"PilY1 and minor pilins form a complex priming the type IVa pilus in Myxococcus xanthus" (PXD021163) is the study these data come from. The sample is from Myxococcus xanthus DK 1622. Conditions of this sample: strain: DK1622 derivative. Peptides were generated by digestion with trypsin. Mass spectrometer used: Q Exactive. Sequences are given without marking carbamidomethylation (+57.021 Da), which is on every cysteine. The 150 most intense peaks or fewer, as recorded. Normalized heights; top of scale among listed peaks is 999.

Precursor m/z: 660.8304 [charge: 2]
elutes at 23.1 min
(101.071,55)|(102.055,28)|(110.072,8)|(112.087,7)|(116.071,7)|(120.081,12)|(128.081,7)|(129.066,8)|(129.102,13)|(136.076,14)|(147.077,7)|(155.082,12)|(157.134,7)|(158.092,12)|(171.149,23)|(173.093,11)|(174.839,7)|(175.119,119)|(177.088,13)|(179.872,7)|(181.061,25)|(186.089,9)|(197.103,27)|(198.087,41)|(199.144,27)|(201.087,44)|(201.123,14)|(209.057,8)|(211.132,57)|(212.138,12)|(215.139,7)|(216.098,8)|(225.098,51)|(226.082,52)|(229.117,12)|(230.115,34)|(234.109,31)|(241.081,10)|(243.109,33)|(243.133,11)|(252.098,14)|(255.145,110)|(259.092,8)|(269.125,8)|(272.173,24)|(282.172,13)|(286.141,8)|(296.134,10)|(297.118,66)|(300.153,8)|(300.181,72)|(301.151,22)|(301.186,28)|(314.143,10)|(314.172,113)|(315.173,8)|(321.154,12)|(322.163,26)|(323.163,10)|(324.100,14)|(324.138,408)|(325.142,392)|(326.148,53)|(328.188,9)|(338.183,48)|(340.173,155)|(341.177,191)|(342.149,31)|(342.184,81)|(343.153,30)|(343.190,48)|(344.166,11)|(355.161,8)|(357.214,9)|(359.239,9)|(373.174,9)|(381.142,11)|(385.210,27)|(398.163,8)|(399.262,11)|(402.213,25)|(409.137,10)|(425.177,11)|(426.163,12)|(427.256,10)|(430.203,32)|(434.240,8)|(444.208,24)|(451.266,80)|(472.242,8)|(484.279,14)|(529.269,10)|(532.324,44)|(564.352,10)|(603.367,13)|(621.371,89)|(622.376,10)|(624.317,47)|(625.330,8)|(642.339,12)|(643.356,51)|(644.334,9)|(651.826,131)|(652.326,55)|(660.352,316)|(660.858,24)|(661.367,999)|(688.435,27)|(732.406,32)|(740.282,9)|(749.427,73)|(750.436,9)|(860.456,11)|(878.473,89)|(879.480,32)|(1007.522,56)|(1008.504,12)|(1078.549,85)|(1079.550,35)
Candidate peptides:
  QNAEEQGILYR - 99%
Modified residues: none; Calculated monoisotopic mass: 1319.6470 Da; Mass error: -0.6 ppm; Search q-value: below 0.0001; Protein: Efflux transporter, outer membrane efflux protein (MXAN_3905, Q1D5I8); Location: 409-419; Protein's organism: Myxococcus xanthus; Observed mass: 1319.646 Da
Peak identities: 101.071 = a1 | 102.055 = Imm-E | 112.087 = Imm-R-NH3 | 136.076 = Imm-Y | 158.092 = y1-NH3 | 175.119 = y1 | 225.098 = b2-H2O | 226.082 = b2-NH3 | 243.109 = b2 | 296.134 = b3-H2O | 297.118 = b3-NH3 | 314.143 = b3 | 321.154 = y2-NH3 | 338.183 = y2 | 425.177 = b4-H2O | 426.163 = b4-NH3 | 434.240 = y3-NH3 | 451.266 = y3 | 564.352 = y4 | 621.371 = y5 | 622.376 = y5 isotope | 651.826 = parent-H2O^2+ | 652.326 = parent-H2O^2+ isotope | 732.406 = y6-NH3 | 740.282 = b7-NH3 | 749.427 = y6 | 750.436 = y6 isotope | 860.456 = y7-H2O | 878.473 = y7 | 879.480 = y7 isotope | 1007.522 = y8 | 1078.549 = y9 | 1079.550 = y9 isotope